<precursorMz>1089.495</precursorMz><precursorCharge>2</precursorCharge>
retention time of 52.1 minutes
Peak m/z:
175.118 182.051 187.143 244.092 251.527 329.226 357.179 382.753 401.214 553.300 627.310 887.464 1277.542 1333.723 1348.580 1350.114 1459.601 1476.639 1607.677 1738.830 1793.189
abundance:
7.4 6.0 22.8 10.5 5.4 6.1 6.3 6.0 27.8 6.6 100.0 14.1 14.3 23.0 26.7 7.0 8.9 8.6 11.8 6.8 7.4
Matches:
#1 TIQDLMQAC[Carbamidomethyl]DDFIPEPER (confidence 0.90)
Chemical formula: C92H144N24O33S2
Calculated mass: 2176.9769 Da
Matched intensity: 78%
Taxon: Toxoplasma gondii
Order not fixed by the main ion series: T1-L5, C9-D11, F12-I13, P14-E15, P16-E17
Matched peaks:
ion	m/z
y1	175.118
y3	401.214
y5	627.310
y7	887.464
y10	1277.542
y11	1348.580
y12	1476.639
y13	1607.677
y12-NH3	1459.601
b5-H2O	553.300
a2	187.143
internal-QD	244.092

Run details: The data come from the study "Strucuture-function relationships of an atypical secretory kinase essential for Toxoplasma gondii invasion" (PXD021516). The sample derives from Toxoplasma gondii GT1. Toxoplasma gondii tachyzoites with the rhoptry kinase RON13 knocked down were compared with parental parasites. RON4 was immunoprecipitated and analysed by mass spectrometry to study the RON complex. The study aims to show how RON13 affects phosphorylation and invasion. Enzyme used for proteolysis: trypsin. Data were collected on Q Exactive Plus.